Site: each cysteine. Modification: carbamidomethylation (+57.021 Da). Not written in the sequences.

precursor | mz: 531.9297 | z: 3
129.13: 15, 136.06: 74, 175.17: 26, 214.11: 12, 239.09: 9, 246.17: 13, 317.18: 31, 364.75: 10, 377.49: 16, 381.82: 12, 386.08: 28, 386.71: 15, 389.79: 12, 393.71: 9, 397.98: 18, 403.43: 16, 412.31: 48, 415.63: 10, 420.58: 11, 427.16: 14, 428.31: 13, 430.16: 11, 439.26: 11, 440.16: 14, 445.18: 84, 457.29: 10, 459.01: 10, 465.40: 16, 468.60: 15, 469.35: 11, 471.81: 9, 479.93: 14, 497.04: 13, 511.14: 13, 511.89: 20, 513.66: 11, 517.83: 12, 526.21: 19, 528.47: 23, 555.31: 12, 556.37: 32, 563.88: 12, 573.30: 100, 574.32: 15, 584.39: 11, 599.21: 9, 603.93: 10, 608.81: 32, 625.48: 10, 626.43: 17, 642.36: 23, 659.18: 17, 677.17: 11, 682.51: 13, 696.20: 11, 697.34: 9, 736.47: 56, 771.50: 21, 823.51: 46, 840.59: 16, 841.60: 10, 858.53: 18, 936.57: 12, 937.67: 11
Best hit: RK[Carbamyl]EANESYQQAAR
How sure: moderate
Next best: [Carbamyl]-RKEANESYQQAAR - very weak
Same sequence; the site is what is uncertain.
Measured neutral mass: 1592.767 Da
Fragment assignments under the best match:
129.13: 15 a1, 136.06: 74 immonium Y, 175.17: 26 y1, 214.11: 12 none, 239.09: 9 none, 246.17: 13 y2, 317.18: 31 y3, 364.75: 10 none, 377.49: 16 none, 381.82: 12 none, 386.08: 28 none, 386.71: 15 none, 389.79: 12 none, 393.71: 9 none, 397.98: 18 none, 403.43: 16 none, 412.31: 48 y7++, 415.63: 10 none, 420.58: 11 none, 427.16: 14 none, 428.31: 13 none, 430.16: 11 none, 439.26: 11 b3-H2O, 440.16: 14 none, 445.18: 84 y4, 457.29: 10 b3, 459.01: 10 none, 465.40: 16 none, 468.60: 15 none, 469.35: 11 none, 471.81: 9 none, 479.93: 14 none, 497.04: 13 none, 511.14: 13 none, 511.89: 20 none, 513.66: 11 none, 517.83: 12 none, 526.21: 19 parent-H2O+++, 528.47: 23 b4, 555.31: 12 none, 556.37: 32 y5-NH3, 563.88: 12 none, 573.30: 100 y5, 574.32: 15 y5 isotope, 584.39: 11 none, 599.21: 9 none, 603.93: 10 none, 608.81: 32 none, 625.48: 10 none, 626.43: 17 none, 642.36: 23 b5, 659.18: 17 none, 677.17: 11 none, 682.51: 13 none, 696.20: 11 none, 697.34: 9 none, 736.47: 56 y6, 771.50: 21 b6, 823.51: 46 y7, 840.59: 16 none, 841.60: 10 none, 858.53: 18 b7, 936.57: 12 none, 937.67: 11 none

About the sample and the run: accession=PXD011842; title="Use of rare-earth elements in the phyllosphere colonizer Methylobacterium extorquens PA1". organism=Methylorubrum extorquens PA1. Recorded for this sample: strain: PA1; material: bacterial cells. Proteins were subjected to digestion with trypsin. How were the spectra acquired? On Orbitrap Fusion, using HCD. Fragment tolerance: 0.5 m/z.